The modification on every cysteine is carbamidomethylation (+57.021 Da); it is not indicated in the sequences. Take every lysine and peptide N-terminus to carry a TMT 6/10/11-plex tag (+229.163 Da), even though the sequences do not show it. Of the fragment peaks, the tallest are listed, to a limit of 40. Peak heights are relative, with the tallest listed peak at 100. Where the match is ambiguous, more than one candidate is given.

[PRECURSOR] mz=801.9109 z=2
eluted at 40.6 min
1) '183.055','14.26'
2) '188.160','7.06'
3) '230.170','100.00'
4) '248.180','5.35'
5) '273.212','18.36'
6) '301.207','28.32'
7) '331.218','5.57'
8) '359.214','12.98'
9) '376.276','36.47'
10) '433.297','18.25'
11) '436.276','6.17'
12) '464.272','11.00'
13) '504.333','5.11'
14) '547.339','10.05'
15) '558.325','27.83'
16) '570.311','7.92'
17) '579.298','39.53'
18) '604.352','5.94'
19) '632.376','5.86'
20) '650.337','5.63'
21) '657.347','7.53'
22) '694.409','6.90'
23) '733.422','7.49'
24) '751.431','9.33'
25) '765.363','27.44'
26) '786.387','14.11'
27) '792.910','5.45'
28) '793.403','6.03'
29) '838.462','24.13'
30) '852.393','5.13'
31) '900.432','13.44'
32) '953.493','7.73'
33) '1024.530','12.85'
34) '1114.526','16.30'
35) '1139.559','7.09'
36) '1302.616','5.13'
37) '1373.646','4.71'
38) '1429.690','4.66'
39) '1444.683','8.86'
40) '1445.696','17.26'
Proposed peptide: AYDADSGFNGK
Conf.: 99%
Mods: only the fixed ones
Elemental formula: C65[13C]8H109N15[15N]2O23
Calculated mass: 1601.8091 Da
Precursor mass error: -1.2 ppm
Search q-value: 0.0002
Measured neutral mass: 1601.807 Da
Order not fixed by the main ion series: none
Assigned peaks:
m/z 376.276: y1
m/z 433.297: y2
m/z 547.339: y3
m/z 694.409: y4
m/z 751.431: y5
m/z 838.462: y6
m/z 953.493: y7
m/z 1024.530: y8
m/z 1139.559: y9
m/z 1302.616: y10
m/z 301.207: b1
m/z 464.272: b2
m/z 579.298: b3
m/z 650.337: b4
m/z 765.363: b5
m/z 852.393: b6
m/z 273.212: a1
m/z 436.276: a2
m/z 792.910: precursor-H2O++
m/z 793.403: precursor-NH3++
m/z 230.170: whole tag

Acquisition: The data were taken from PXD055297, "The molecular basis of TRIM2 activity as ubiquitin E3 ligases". Species in the dataset: Homo sapiens and Mus musculus. The sample: method: TMT isobaric labelling, high pH reversed-phase fractionation, nanoLC-MS/MS DDA; fraction: fraction 10. Protein cleavage by trypsin. The fragments were produced by HCD.